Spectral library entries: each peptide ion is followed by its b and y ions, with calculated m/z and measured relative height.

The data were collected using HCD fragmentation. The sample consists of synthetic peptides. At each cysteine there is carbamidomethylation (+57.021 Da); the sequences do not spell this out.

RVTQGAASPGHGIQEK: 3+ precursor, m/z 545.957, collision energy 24
147.113 90 y1
243.145 13 b4++
256.177 4 b2
271.656 40 b5++
276.155 51 y2
307.174 156 b6++
342.693 190 b7++
356.193 170 y6++
384.704 14 y7++
386.209 237 b8++
404.214 43 y3
433.230 999 y8++
463.246 20 b10++
476.746 307 y9++
485.283 22 b4
512.265 81 y10++
517.298 30 y4
531.776 217 b11++
542.305 176 b5
547.783 13 y11++
560.286 90 b12++
574.320 210 y5
576.294 17 y12++
613.342 263 b6
616.828 95 b13++
680.858 140 b14++
684.379 340 b7
711.378 79 y6
740.381 16 y15++
745.379 246 b15++
768.400 120 y7
771.411 454 b8
865.453 458 y8
925.485 49 b10
952.485 73 y9
1023.522 45 y10
1151.580 10 y12

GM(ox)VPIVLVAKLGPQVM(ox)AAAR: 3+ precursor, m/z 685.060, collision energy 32
175.119 122 y1
205.064 999 b2
304.133 195 b3
388.230 19 y4
430.226 50 y8++
514.269 41 b5
535.266 50 y5
579.327 96 y11++
613.338 43 b6
614.845 253 y12++
634.334 26 y6
664.379 191 y13++
720.921 329 y14++
770.456 370 y15++
826.998 70 y16++
859.445 224 y8
875.524 498 y17++
916.467 459 y9
925.058 50 y18++
1029.551 241 y10
1157.646 98 y11
1228.683 133 y12
1327.751 44 y13

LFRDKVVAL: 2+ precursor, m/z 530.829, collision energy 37
132.102 657 y1
203.139 649 y2
261.160 61 b2
330.695 84 b5++
380.229 608 b6++
417.261 156 b3
429.763 252 b7++
474.287 51 y8++
532.288 276 b4
660.383 999 b5
759.451 916 b6
858.520 335 b7
929.557 120 b8
947.567 166 y8

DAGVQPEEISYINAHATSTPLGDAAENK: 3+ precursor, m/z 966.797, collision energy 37
147.113 41 y1
187.071 358 b2
244.093 999 b3
261.156 179 y2
343.161 251 b4
390.198 58 y3
461.235 97 y4
471.220 31 b5
532.273 144 y5
647.299 44 y6
704.321 108 y7
706.344 19 y14++
798.884 7 y16++
817.405 13 y8
855.426 15 y17++
914.458 247 y9
942.442 14 b18++
980.474 22 y19++
1015.505 33 y10
1101.537 13 y21++
1102.537 44 y11
1126.545 16 b22++
1203.585 59 y12
1214.585 10 y23++
1274.622 57 y13
1411.681 41 y14
1482.718 17 y15
1596.761 32 y16
1709.845 11 y17

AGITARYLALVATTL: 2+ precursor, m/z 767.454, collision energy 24
132.102 28 y1
233.150 589 y2
242.150 15 b3
334.197 273 y3
343.198 31 b4
405.234 304 y4
459.264 103 b9++
504.303 198 y5
515.806 578 b10++
565.340 922 b11++
570.336 34 b6
600.859 596 b12++
617.387 73 y6
651.382 315 b13++
688.424 56 y7
701.906 70 b14++
733.399 35 b7
846.483 211 b8
917.520 278 b9
1030.604 768 b10
1129.673 999 b11
1191.710 16 y11
1200.710 491 b12
1301.758 235 b13

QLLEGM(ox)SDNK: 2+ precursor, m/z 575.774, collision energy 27
147.113 67 y1
242.150 330 b2
261.156 325 y2
355.234 151 b3
376.183 54 y3
398.661 59 y7++
455.203 289 y8++
463.215 180 y4
484.277 39 b4
511.745 33 y9++
610.250 78 y5
667.272 999 y6
796.314 854 y7
890.392 25 b8
909.398 896 y8
1004.435 10 b9
1022.482 66 y9

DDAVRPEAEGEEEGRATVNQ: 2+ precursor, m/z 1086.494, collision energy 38
147.076 85 y1
231.061 314 b2
261.119 186 y2
302.098 600 b3
401.167 125 b4
557.268 362 b5
745.395 260 y7
783.363 238 b7
820.861 151 b15++
854.400 64 b8
874.438 150 y8
956.438 117 b18++
971.467 999 y18++
983.443 171 b9
1003.480 95 y9
1013.459 119 b19++
1028.980 373 y19++
1040.464 52 b10
1169.507 218 b11
1189.544 193 y11
1298.550 82 b12
1318.587 61 y12
1389.624 80 y13
1615.719 59 y15

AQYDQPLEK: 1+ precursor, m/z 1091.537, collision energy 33
147.113 23 y1
200.103 251 b2
276.155 152 y2
363.166 86 b3
389.239 75 y3
478.193 126 b4
486.292 999 y4
606.252 92 b5
614.351 71 y5
703.305 29 b6
729.378 65 y6
816.389 31 b7
892.441 71 y7
945.431 26 b8
1020.500 9 y8

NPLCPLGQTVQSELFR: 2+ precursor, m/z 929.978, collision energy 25
212.103 74 b2
325.187 239 b3
485.218 265 b4
687.872 109 y12++
695.354 84 b6
767.888 148 y13++
824.430 57 y14++
872.956 370 y15++
979.521 121 y8
1107.579 106 y9
1164.601 191 y10
1277.685 51 y11
1374.738 999 y12
1534.768 269 y13
1647.852 48 y14